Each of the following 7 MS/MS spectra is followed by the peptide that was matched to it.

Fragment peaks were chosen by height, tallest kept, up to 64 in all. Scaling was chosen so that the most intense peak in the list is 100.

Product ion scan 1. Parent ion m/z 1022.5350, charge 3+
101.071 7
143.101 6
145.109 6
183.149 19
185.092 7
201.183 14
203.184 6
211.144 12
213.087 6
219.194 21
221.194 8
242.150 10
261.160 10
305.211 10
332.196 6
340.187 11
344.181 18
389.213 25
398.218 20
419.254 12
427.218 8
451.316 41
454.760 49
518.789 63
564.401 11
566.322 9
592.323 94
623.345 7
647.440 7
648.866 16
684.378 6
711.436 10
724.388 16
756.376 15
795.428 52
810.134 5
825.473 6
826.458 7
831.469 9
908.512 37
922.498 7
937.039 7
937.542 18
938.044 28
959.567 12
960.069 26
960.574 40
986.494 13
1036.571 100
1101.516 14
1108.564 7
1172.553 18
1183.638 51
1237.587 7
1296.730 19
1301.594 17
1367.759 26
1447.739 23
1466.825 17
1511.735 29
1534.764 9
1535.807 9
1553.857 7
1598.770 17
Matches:
  [+304.2054]-NFGTALQFLAVSPIEADC[+57.0215]DM[+15.9949]IK[+304.2054] selected as M+1 - 0.99
Modified residues: an iTRAQ 8-plex tag on the N-terminus, carbamidomethylation on C18, oxidation on M20 and an iTRAQ 8-plex tag on K22; Formula: C122[13C]14H218N32[15N]2O41S2; Theoretical neutral mass: 3063.5871 Da; Intensity explained: 57%; Backbone bonds with an ion: 20 of 21
Ion assignments:
101.071 7 imm. Q
143.101 6 none
145.109 6 none
183.149 19 PI-CO internal
185.092 7 SP internal
201.183 14 none
203.184 6 none
211.144 12 PI internal
213.087 6 none
219.194 21 none
221.194 8 none
242.150 10 LQ internal
261.160 10 FL internal
305.211 10 intact tag
332.196 6 FLA internal
340.187 11 PIE internal
344.181 18 none
389.213 25 none
398.218 20 none
419.254 12 b1
427.218 8 SPIE internal
451.316 41 y1
454.760 49 none
518.789 63 none
564.401 11 y2
566.322 9 b2
592.323 94 none
623.345 7 b3
647.440 7 y3-CH4SO
648.866 16 none
684.378 6 none
711.436 10 y3
724.388 16 b4
756.376 15 y10^2+
795.428 52 b5
810.134 5 none
825.473 6 none
826.458 7 y4
831.469 9 none
908.512 37 b6
922.498 7 y5-CH4SO
937.039 7 none
937.542 18 none
938.044 28 none
959.567 12 none
960.069 26 none
960.574 40 none
986.494 13 y5
1036.571 100 b7
1101.516 14 y6
1108.564 7 y7-CH4SO
1172.553 18 y7
1183.638 51 b8
1237.587 7 none
1296.730 19 b9
1301.594 17 y8
1367.759 26 b10
1447.739 23 y10-CH4SO
1466.825 17 b11
1511.735 29 y10
1534.764 9 y11-CH4SO
1535.807 9 none
1553.857 7 b12
1598.770 17 y11

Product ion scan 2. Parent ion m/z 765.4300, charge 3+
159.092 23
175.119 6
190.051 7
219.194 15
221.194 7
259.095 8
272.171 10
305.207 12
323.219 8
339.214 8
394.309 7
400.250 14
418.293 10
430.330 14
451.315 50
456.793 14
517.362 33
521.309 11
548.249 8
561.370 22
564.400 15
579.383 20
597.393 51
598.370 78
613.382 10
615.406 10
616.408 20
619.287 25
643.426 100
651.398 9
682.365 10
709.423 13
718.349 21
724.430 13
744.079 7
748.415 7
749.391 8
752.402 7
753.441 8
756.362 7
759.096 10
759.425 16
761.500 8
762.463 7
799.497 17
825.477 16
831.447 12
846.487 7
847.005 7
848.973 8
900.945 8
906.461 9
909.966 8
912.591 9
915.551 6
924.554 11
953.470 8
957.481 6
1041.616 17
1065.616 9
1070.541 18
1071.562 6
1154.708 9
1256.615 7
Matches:
  [+304.2054]-GLFEGFDWLVTC[+57.0215]IK[+304.2054] selected as M+1 - 0.98
Modified residues: an iTRAQ 8-plex tag on the N-terminus, carbamidomethylation on C12 and an iTRAQ 8-plex tag on K14; Formula: C94[13C]14H165N23[15N]2O27S; Theoretical neutral mass: 2292.2438 Da; Intensity explained: 17%; Backbone bonds with an ion: 8 of 13
Ion assignments:
159.092 23 imm. W
175.119 6 none
190.051 7 none
219.194 15 none
221.194 7 none
259.095 8 none
272.171 10 none
305.207 12 none
323.219 8 none
339.214 8 none
394.309 7 none
400.250 14 none
418.293 10 none
430.330 14 none
451.315 50 y1
456.793 14 none
517.362 33 none
521.309 11 none
548.249 8 none
561.370 22 none
564.400 15 y2
579.383 20 none
597.393 51 none
598.370 78 none
613.382 10 none
615.406 10 none
616.408 20 none
619.287 25 none
643.426 100 none
651.398 9 none
682.365 10 none
709.423 13 none
718.349 21 none
724.430 13 y3
744.079 7 none
748.415 7 none
749.391 8 none
752.402 7 none
753.441 8 none
756.362 7 none
759.096 10 none
759.425 16 none
761.500 8 none
762.463 7 none
799.497 17 none
825.477 16 y4
831.447 12 none
846.487 7 none
847.005 7 none
848.973 8 none
900.945 8 none
906.461 9 none
909.966 8 y12^2+
912.591 9 none
915.551 6 none
924.554 11 y5
953.470 8 none
957.481 6 none
1041.616 17 none
1065.616 9 none
1070.541 18 b7
1071.562 6 none
1154.708 9 none
1256.615 7 b8

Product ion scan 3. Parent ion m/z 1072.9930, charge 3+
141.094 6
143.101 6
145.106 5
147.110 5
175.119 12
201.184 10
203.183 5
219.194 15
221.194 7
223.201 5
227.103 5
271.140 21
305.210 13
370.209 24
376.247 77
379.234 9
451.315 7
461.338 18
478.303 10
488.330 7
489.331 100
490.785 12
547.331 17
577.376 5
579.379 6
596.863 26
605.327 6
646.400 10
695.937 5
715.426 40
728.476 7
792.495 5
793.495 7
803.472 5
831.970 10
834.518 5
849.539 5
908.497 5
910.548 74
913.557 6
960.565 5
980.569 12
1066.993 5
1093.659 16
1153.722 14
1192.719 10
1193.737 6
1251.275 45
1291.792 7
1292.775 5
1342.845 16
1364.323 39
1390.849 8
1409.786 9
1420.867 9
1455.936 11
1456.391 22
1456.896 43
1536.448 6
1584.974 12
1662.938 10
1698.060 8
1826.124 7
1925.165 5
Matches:
  [+304.2054]-ALPEPPAIVVVQLEIK[+304.2054]PAAALQALR selected as M+1 - 0.99
Modified residues: an iTRAQ 8-plex tag on the N-terminus and an iTRAQ 8-plex tag on K16; Formula: C135[13C]14H255N37[15N]2O38; Theoretical neutral mass: 3214.9631 Da; Intensity explained: 71%; Backbone bonds with an ion: 14 of 24
Ion assignments:
141.094 6 none
143.101 6 none
145.106 5 none
147.110 5 none
175.119 12 y1
201.184 10 none
203.183 5 none
219.194 15 none
221.194 7 none
223.201 5 none
227.103 5 PE internal
271.140 21 none
305.210 13 intact tag
370.209 24 none
376.247 77 b1
379.234 9 PPAI internal
451.315 7 none
461.338 18 a2
478.303 10 PPAIV internal
488.330 7 none
489.331 100 b2
490.785 12 none
547.331 17 none
577.376 5 none
579.379 6 none
596.863 26 none
605.327 6 PEPPAI internal
646.400 10 none
695.937 5 none
715.426 40 b4
728.476 7 y11^2+
792.495 5 none
793.495 7 none
803.472 5 none
831.970 10 none
834.518 5 none
849.539 5 y13^2+
908.497 5 none
910.548 74 y9
913.557 6 y14^2+
960.565 5 none
980.569 12 b7
1066.993 5 precursor-NH3^3+
1093.659 16 b8
1153.722 14 b16^2+
1192.719 10 b9
1193.737 6 b17-NH3^2+
1251.275 45 y21^2+
1291.792 7 b10
1292.775 5 none
1342.845 16 y10
1364.323 39 y23^2+
1390.849 8 b11
1409.786 9 none
1420.867 9 y24^2+
1455.936 11 y11
1456.391 22 b23-NH3^2+
1456.896 43 b23-NH3^2+ isotope
1536.448 6 none
1584.974 12 y12
1662.938 10 none
1698.060 8 y13
1826.124 7 y14
1925.165 5 y15

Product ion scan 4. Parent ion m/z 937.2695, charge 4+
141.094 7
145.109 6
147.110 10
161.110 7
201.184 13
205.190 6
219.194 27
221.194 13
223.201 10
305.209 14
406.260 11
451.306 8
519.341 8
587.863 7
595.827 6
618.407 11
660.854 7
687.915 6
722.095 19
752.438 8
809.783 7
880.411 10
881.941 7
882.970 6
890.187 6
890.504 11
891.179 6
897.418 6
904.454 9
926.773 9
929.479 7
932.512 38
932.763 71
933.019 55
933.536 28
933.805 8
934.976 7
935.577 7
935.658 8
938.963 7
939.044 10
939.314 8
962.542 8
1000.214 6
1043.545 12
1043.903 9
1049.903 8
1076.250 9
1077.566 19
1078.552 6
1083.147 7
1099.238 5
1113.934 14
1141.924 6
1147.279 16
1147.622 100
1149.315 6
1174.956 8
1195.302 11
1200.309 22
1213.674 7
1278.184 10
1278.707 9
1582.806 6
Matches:
  [+304.2054]-TLVENSEIEFDVEK[+304.2054]EAESGK[+304.2054]FK[+304.2054] selected as M+1 - 0.90
  [+304.2054]-TLVEN[+0.9840]SEIEFDVEK[+304.2054]EAESGK[+304.2054]FK[+304.2054] - 0.05
A deamidated peptide is hard to tell from a heavier isotope of the unmodified one.
Modified residues: an iTRAQ 8-plex tag on the N-terminus, an iTRAQ 8-plex tag on K14, an iTRAQ 8-plex tag on K20 and an iTRAQ 8-plex tag on K22; Formula: C139[13C]28H270N38[15N]4O53; Theoretical neutral mass: 3744.0544 Da; Intensity explained: 36%; Backbone bonds with an ion: 11 of 21
Ion assignments (best match):
141.094 7 none
145.109 6 none
147.110 10 none
161.110 7 none
201.184 13 none
205.190 6 none
219.194 27 none
221.194 13 none
223.201 10 none
305.209 14 none
406.260 11 b1
451.306 8 none
519.341 8 b2
587.863 7 y5^2+
595.827 6 none
618.407 11 b3
660.854 7 none
687.915 6 y7^2+
722.095 19 y11^3+
752.438 8 y8^2+
809.783 7 none
880.411 10 none
881.941 7 none
882.970 6 none
890.187 6 y15^3+
890.504 11 none
891.179 6 none
897.418 6 none
904.454 9 none
926.773 9 none
929.479 7 none
932.512 38 precursor-H2O^4+
932.763 71 precursor-NH3^4+
933.019 55 precursor-NH3^4+ isotope
933.536 28 none
933.805 8 none
934.976 7 none
935.577 7 none
935.658 8 none
938.963 7 none
939.044 10 none
939.314 8 none
962.542 8 none
1000.214 6 y18^3+
1043.545 12 none
1043.903 9 none
1049.903 8 b20^3+
1076.250 9 y20^3+
1077.566 19 b7
1078.552 6 none
1083.147 7 none
1099.238 5 none
1113.934 14 y21^3+
1141.924 6 none
1147.279 16 none
1147.622 100 none
1149.315 6 none
1174.956 8 none
1195.302 11 none
1200.309 22 none
1213.674 7 y13^2+
1278.184 10 none
1278.707 9 none
1582.806 6 none

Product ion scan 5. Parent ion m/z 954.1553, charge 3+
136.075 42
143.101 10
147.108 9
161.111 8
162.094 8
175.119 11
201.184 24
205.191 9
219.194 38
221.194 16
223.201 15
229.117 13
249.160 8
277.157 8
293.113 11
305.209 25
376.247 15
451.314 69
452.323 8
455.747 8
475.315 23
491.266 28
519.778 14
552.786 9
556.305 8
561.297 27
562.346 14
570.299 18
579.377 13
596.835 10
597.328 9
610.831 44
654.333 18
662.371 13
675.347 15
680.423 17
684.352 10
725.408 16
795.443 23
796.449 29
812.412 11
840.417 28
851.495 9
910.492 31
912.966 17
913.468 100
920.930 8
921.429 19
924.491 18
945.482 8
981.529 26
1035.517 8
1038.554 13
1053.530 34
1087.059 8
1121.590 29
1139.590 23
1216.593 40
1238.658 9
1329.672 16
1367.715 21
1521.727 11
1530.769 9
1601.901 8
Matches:
  [+304.2054]-AVSYANAGTVEYLYEEDTQK[+304.2054] selected as M+1 - 0.99
Modified residues: an iTRAQ 8-plex tag on the N-terminus and an iTRAQ 8-plex tag on K20; Formula: C113[13C]14H195N29[15N]2O43; Theoretical neutral mass: 2858.4435 Da; Intensity explained: 48%; Backbone bonds with an ion: 19 of 19
Ion assignments:
136.075 42 imm. Y
143.101 10 none
147.108 9 none
161.111 8 none
162.094 8 none
175.119 11 none
201.184 24 none
205.191 9 none
219.194 38 none
221.194 16 none
223.201 15 none
229.117 13 VE internal
249.160 8 none
277.157 8 none
293.113 11 EY internal
305.209 25 intact tag
376.247 15 b1
451.314 69 y1
452.323 8 none
455.747 8 none
475.315 23 b2
491.266 28 none
519.778 14 none
552.786 9 none
556.305 8 none
561.297 27 none
562.346 14 b3
570.299 18 none
579.377 13 y2
596.835 10 none
597.328 9 none
610.831 44 none
654.333 18 none
662.371 13 none
675.347 15 none
680.423 17 y3
684.352 10 none
725.408 16 b4
795.443 23 y4
796.449 29 b5
812.412 11 none
840.417 28 none
851.495 9 none
910.492 31 b6
912.966 17 none
913.468 100 none
920.930 8 none
921.429 19 none
924.491 18 y5
945.482 8 none
981.529 26 b7
1035.517 8 y6-H2O
1038.554 13 b8
1053.530 34 y6
1087.059 8 none
1121.590 29 b9-H2O
1139.590 23 b9
1216.593 40 y7
1238.658 9 b10
1329.672 16 y8
1367.715 21 b11
1521.727 11 none
1530.769 9 b12
1601.901 8 none

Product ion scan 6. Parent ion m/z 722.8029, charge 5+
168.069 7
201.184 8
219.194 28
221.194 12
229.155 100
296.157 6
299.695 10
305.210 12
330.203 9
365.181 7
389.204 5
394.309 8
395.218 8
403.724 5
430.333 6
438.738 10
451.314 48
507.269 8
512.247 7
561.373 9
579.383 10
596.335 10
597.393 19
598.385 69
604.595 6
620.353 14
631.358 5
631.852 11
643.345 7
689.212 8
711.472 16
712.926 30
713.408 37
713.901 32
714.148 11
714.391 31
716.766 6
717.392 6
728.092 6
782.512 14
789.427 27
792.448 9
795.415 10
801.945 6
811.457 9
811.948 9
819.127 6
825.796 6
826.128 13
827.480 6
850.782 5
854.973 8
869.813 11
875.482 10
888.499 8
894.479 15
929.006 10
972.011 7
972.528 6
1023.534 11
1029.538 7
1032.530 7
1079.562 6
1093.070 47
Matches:
  [+304.2054]-SDLPEM[+15.9949]K[+304.2054]PVSFSGGQPPTSFLAIFK[+304.2054] selected as M+1 - 0.85
  anything else - 0.15
Modified residues: an iTRAQ 8-plex tag on the N-terminus, oxidation on M6, an iTRAQ 8-plex tag on K7 and an iTRAQ 8-plex tag on K25; Formula: C145[13C]21H262N37[15N]3O46S; Theoretical neutral mass: 3607.9728 Da; Intensity explained: 33%; Backbone bonds with an ion: 10 of 24
Ion assignments:
168.069 7 none
201.184 8 none
219.194 28 none
221.194 12 none
229.155 100 none
296.157 6 PPT internal
299.695 10 y2^2+
305.210 12 intact tag
330.203 9 none
365.181 7 none
389.204 5 none
394.309 8 none
395.218 8 none
403.724 5 none
430.333 6 none
438.738 10 none
451.314 48 y1
507.269 8 b2
512.247 7 none
561.373 9 none
579.383 10 none
596.335 10 none
597.393 19 none
598.385 69 y2
604.595 6 none
620.353 14 b3
631.358 5 none
631.852 11 none
643.345 7 PPTSFL internal
689.212 8 none
711.472 16 y3
712.926 30 y10^2+
713.408 37 none
713.901 32 none
714.148 11 none
714.391 31 none
716.766 6 none
717.392 6 none
728.092 6 none
782.512 14 y4
789.427 27 none
792.448 9 none
795.415 10 none
801.945 6 none
811.457 9 b9^2+
811.948 9 none
819.127 6 none
825.796 6 none
826.128 13 none
827.480 6 none
850.782 5 none
854.973 8 b10^2+
869.813 11 none
875.482 10 none
888.499 8 none
894.479 15 none
929.006 10 none
972.011 7 b12^2+
972.528 6 none
1023.534 11 none
1029.538 7 none
1032.530 7 none
1079.562 6 none
1093.070 47 b15^2+

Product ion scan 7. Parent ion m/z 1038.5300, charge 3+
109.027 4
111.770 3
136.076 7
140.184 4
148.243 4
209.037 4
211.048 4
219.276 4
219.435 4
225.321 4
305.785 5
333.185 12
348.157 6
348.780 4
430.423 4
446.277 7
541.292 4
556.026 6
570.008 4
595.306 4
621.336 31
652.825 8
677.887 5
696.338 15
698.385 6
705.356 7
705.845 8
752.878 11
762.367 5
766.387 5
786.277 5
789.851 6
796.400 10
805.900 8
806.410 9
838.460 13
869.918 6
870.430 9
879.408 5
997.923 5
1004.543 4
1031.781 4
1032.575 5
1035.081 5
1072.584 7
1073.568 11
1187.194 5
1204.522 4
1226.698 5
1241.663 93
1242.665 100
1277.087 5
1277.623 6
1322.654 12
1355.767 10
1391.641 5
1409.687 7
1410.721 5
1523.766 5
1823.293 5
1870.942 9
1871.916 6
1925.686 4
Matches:
  [+304.2054]-GFDTISFSYSLSM[+15.9949]IPAWEQALLSAR selected as M+3 - 0.90
Modified residues: an iTRAQ 8-plex tag on the N-terminus and oxidation on M13; Formula: C135[13C]7H216N33[15N]O42S; Theoretical neutral mass: 3109.5737 Da; Intensity explained: 51%; Backbone bonds with an ion: 8 of 24
Ion assignments:
109.027 4 none
111.770 3 none
136.076 7 imm. Y
140.184 4 none
148.243 4 none
209.037 4 none
211.048 4 none
219.276 4 none
219.435 4 none
225.321 4 none
305.785 5 none
333.185 12 y3
348.157 6 LSM[+15.9949] internal
348.780 4 none
430.423 4 none
446.277 7 y4
541.292 4 none
556.026 6 none
570.008 4 none
595.306 4 none
621.336 31 y11^2+
652.825 8 none
677.887 5 y12^2+
696.338 15 none
698.385 6 none
705.356 7 none
705.845 8 none
752.878 11 none
762.367 5 none
766.387 5 none
786.277 5 none
789.851 6 none
796.400 10 none
805.900 8 none
806.410 9 none
838.460 13 b5
869.918 6 none
870.430 9 none
879.408 5 none
997.923 5 none
1004.543 4 none
1031.781 4 none
1032.575 5 none
1035.081 5 none
1072.584 7 none
1073.568 11 y9
1187.194 5 none
1204.522 4 none
1226.698 5 none
1241.663 93 y11
1242.665 100 y11 isotope
1277.087 5 none
1277.623 6 none
1322.654 12 b9
1355.767 10 none
1391.641 5 none
1409.687 7 b10
1410.721 5 none
1523.766 5 none
1823.293 5 none
1870.942 9 none
1871.916 6 none
1925.686 4 none

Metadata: Material from Phaeodactylum tricornutum was analysed. The proteins underwent trypsin digestion. Acquisition was done on LTQ Orbitrap Velos.